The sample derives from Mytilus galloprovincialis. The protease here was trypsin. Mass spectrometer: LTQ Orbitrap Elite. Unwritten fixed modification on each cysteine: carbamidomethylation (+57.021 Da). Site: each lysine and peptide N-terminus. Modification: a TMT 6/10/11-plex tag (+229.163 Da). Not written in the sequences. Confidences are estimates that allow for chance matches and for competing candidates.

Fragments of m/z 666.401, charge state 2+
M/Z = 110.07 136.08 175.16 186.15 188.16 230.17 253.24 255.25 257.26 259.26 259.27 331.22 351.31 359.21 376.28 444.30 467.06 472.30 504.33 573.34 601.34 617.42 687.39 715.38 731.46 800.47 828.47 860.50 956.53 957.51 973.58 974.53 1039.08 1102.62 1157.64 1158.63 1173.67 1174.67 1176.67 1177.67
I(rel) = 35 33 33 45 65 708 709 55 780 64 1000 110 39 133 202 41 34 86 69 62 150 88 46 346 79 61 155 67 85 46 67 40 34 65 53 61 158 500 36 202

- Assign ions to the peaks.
  - y1 +K, 376.28
- y2 +Q, 504.33
- y3 +L, 617.42
- y4 +N, 731.46
- y5 +E, 860.50
- y6 +L, 973.58
- b1 +E, 359.21
- b2 +L, 472.30
- b3 +E, 601.34
- b4 +N, 715.38
- b5 +L, 828.47
- b6 +Q, 956.53
- a1, 331.22
- a2, 444.30
- a3, 573.34
- a4, 687.39
- a5, 800.47
- intact tag, 230.17

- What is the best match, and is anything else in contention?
  ELENLQK
Est. probability: 0.90
Close rivals: EIENLQK, probability 0.05
Mass alone cannot separate the I and L versions.

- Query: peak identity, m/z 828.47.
  m/z 828.47 is b5: the first 5 residues (ELENL), charge 1+.

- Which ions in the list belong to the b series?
  b1, b2, b3, b4, b5 and b6.

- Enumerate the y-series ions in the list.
  y1, y2, y3, y4, y5 and y6.

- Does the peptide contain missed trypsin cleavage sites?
  None.